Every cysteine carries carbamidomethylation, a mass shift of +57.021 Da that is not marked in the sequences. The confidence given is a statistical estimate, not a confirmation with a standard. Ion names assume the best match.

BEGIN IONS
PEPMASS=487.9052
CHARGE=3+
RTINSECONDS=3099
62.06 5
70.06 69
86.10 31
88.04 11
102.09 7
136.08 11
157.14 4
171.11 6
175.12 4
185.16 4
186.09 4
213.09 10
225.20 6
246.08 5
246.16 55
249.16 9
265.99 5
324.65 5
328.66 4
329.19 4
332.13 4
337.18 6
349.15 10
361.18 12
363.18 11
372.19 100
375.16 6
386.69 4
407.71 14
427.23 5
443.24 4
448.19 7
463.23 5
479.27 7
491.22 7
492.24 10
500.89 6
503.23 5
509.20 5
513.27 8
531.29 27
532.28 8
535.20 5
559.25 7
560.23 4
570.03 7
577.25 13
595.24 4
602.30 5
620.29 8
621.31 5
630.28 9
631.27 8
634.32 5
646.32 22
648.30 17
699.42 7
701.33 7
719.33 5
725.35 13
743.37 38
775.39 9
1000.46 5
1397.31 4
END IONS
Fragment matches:
175.12: y1 +R
246.16: y2 +A
361.18: y3 +D
531.29: y5 +GI
646.32: y6 +D
743.37: y7 +P
372.19: y7++
407.71: y8++ +A
1000.46: y10 +DA
186.09: b2 +QG
349.15: b3 +Y
577.25: b5 +LD
648.30: b6 +A
719.33: b7 +A
513.27: y5-H2O
725.35: y7-H2O
363.18: y7-H2O++
332.13: b3-NH3
559.25: b5-H2O
560.23: b5-NH3
630.28: b6-H2O
631.27: b6-NH3
701.33: b7-H2O
171.11: internal GI
213.09: internal PD
70.06: imm. P
86.10: imm. L/I
88.04: imm. D
136.08: imm. Y
Proposed sequence: QGYLDAAPDGIDAR
How sure: 0.99
Formula: C62H96N18O23
Precursor error: +2.9 ppm
Share of listed intensity explained: 73%
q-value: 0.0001
Measured neutral mass: 1460.694 Da
Order not shown by the fragments: Q1-G2, G10-I11

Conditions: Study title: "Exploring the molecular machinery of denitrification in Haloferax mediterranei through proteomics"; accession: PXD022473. The analysed material came from Haloferax mediterranei ATCC 33500. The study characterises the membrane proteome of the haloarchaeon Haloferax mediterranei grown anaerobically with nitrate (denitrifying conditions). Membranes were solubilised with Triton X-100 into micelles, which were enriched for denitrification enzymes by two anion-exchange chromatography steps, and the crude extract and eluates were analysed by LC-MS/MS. Sample conditions: strain: R-4 (ATCC 33500); material: membrane fraction (detergent micelles); genotype: wild type; treatment: anaerobic with 50 mM nitrate (denitrifying); time: 6 days anaerobic incubation; medium: 20% salt water with 0.5% yeast extract; extract: Triton X-100 solubilised membrane proteins; method: reversed-phase peptide LC, positive ESI QTOF, Auto MS/MS. Enzyme used for proteolysis: trypsin. Fragmented by CID.